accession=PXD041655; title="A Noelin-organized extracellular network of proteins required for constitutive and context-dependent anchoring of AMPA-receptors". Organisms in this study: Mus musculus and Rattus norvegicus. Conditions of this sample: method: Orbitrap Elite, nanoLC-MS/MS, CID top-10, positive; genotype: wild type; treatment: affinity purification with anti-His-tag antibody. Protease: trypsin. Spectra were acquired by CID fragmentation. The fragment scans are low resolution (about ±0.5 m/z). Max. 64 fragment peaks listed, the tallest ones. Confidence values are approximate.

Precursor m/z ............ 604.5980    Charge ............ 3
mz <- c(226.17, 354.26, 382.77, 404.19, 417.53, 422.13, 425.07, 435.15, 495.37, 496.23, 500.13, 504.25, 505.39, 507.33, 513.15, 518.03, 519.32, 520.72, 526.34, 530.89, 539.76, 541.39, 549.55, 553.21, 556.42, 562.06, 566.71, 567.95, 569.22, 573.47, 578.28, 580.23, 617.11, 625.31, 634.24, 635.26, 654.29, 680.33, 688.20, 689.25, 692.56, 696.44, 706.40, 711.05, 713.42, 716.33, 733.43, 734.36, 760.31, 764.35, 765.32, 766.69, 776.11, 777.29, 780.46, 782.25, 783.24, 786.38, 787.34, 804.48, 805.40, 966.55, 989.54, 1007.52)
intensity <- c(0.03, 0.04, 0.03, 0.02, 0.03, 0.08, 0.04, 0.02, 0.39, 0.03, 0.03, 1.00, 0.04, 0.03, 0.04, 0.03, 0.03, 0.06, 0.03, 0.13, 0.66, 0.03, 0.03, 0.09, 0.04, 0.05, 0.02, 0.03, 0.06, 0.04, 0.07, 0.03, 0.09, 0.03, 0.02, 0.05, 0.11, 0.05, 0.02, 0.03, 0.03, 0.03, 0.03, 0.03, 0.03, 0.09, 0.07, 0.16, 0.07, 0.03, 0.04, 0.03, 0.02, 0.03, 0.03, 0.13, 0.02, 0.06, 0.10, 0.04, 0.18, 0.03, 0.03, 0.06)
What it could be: unassigned